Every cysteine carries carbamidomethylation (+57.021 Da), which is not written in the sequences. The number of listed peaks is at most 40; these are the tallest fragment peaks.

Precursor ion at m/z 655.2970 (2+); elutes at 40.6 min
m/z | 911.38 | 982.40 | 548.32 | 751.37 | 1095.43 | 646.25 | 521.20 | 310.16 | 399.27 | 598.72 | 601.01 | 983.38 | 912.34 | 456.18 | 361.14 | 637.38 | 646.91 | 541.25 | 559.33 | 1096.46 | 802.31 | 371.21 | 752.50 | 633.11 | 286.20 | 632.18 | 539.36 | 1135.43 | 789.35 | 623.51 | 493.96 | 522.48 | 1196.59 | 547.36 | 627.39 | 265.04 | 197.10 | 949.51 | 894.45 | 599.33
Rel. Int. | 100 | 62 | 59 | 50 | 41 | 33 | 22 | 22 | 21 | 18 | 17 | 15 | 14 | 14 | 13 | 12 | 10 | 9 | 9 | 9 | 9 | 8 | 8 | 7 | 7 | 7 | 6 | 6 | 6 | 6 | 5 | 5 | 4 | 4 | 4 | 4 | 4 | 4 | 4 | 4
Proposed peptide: ITLACTECGER, very strong, 99%
Modifications: only the fixed ones
Explained intensity: 87%
Bond coverage: 8 of 10
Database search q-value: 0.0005
Protein: Large ribosomal subunit protein bL33A (rpmGA, P56849)
Precursor neutral mass: 1308.579 Da
Cleavage: one end was not made by the enzyme
Labelled peaks: {"b2-H2O": 197.10, "y2-H2O": 286.20, "b3-H2O": 310.16, "y3": 361.14, "a4": 371.21, "b4": 399.27, "y7(2+)": 456.18, "y4": 521.20, "y9-H2O(2+)": 539.36, "b5-H2O": 541.25, "y9(2+)": 548.32, "b5": 559.33, "y10(2+)": 598.72, "y5-H2O": 632.18, "precursor-H2O(2+)": 646.25, "y6": 751.37, "y6 isotope": 752.50, "b7": 789.35, "y7-NH3": 894.45, "y7": 911.38, "y7 isotope": 912.34, "b8": 949.51, "y8": 982.40, "y8 isotope": 983.38, "y9": 1095.43, "y9 isotope": 1096.46, "b10": 1135.43, "y10": 1196.59}

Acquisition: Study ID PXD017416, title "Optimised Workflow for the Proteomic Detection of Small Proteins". This one is from Bacillus subtilis subsp. subtilis str. 168. Peptides were generated by digestion with trypsin. The experiment used CID for fragmentation. Fragment masses are of low resolution, good to about 0.5 m/z.